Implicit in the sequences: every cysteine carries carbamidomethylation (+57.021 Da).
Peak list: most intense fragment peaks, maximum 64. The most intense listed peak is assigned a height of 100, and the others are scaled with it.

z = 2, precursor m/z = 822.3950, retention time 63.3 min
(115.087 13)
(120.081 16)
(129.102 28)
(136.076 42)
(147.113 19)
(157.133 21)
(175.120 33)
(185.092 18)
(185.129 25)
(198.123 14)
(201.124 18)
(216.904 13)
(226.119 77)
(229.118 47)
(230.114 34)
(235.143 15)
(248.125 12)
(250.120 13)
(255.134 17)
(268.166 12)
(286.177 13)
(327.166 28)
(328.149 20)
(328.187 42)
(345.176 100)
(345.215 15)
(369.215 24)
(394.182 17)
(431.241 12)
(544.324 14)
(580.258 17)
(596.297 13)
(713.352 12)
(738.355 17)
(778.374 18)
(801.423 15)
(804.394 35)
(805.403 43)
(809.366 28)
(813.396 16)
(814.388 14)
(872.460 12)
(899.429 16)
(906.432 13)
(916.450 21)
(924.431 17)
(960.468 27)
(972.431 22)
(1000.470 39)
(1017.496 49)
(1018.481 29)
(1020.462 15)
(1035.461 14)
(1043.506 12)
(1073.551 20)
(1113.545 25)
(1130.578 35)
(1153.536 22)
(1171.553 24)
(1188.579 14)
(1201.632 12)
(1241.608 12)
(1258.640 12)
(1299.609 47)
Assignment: LDVYTQWHQQPQT
How sure: 99%
Mods: none; Precursor error: +0.9 ppm; Matched intensity: 36%; Protein: Palladin (Palld, Q9ET54); Protein positions: 1348-1360; Organism: Mus musculus; Measured neutral mass: 1642.775 Da; Termini: one end was not made by the enzyme; Residues the ladder does not order: L1-D2, T5-Q6, H8-Q9, Q12-T13
Interpreted peaks:
136.076	Imm-Y
201.124	a2
229.118	b2
230.114	y2-18
248.125	y2
327.166	y3-18
328.149	y3-17
328.187	b3
345.176	y3
394.182	internal HQQ
580.258	internal QWHQ
738.355	y6
813.396	prec-18^2
906.432	b7
924.431	y7
1035.461	y8-17
1153.536	y9
1171.553	b9
1299.609	b10

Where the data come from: Species sampled: Mus musculus. Conditions of this sample: strain: C57BL/6; material: jejunum enterocytes. Digestion of the proteins employed trypsin. Frag. method: HCD.